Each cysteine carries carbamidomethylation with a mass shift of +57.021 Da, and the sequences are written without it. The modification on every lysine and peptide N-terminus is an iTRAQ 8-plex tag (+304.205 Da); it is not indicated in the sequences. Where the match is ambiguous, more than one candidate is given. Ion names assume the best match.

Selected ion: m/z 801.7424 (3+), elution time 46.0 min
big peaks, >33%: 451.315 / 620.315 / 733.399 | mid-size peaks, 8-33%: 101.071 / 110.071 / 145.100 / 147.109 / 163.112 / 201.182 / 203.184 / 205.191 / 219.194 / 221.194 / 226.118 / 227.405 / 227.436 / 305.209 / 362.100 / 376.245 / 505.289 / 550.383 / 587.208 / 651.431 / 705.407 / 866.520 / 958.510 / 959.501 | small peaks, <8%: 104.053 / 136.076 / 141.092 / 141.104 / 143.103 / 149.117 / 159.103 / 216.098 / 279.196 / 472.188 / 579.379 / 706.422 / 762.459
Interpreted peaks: immonium Q at 101.071, immonium M at 104.053, int SQ at 216.098, int PQ at 226.118, cleaved tag at 305.209, int MDD at 362.100, b1+ at 376.245, y1+ at 451.315, b2+ at 505.289, y2+ at 550.383, int PQMDD at 587.208, b3+ at 620.315, y3+ at 651.431, a4+ at 705.407, b4+ at 733.399, y4-NH3+ at 762.459, y5+ at 866.520, b6+ at 958.510
Interpretation: AEDIPQMDDAFSQTVK [confident, 99%]
Modified residues: only the fixed ones; Elemental formula: C90[13C]14H167N25[15N]2O35S; Monoisotopic mass: 2402.2249 Da; Matched intensity: 63%; Bonds covered: 9 of 15; Measured neutral mass: 2402.205 Da; Order not shown by the fragments: P5-Q6, M7-F11, S12-Q13

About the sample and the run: Sample species: Capra hircus. Conditions of this sample: strain: Anhui white goat; material: ovary; itraq mix: prepubertal and pubertal ovaries. The enzyme used for digestion was trypsin. Spectra were acquired on Q Exactive HF.